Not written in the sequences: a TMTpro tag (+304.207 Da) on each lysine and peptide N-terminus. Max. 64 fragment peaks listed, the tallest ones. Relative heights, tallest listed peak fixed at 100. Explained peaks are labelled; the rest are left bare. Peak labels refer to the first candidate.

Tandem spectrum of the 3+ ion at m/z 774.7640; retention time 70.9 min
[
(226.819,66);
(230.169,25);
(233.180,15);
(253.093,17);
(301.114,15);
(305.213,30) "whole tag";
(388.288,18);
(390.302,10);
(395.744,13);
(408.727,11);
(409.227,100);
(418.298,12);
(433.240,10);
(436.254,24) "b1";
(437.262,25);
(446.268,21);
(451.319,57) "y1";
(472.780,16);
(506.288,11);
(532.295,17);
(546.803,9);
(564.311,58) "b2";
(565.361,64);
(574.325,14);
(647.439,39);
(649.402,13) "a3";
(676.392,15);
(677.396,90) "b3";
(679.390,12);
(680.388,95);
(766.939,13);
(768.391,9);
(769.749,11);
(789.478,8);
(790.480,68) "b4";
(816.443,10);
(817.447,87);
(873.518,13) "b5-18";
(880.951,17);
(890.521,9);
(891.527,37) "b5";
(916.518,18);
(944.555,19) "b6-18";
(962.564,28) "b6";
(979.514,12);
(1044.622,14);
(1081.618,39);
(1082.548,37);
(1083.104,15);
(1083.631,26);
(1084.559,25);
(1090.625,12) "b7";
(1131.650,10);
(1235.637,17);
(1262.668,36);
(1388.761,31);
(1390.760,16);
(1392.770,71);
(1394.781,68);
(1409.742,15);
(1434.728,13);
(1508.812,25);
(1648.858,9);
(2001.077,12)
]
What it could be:
#1 MQILTAQGEFVHDPK: 0.99
Formula: C92[13C]14H170N22[15N]4O29S
Mass error: +0.1 ppm
Matched intensity: 25%
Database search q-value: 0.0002
Residues the ladder does not order: G8-P14

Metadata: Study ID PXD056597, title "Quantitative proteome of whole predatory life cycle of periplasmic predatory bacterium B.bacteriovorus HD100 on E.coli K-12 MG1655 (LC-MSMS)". This one is from Bdellovibrio bacteriovorus HD100. Experimental condition: strain: HD100 and K-12 MG1655; material: cell pellet; genotype: wild type; medium: Ca/HEPES buffer. Digestion: trypsin. Mass spectrometer: Orbitrap Fusion Lumos.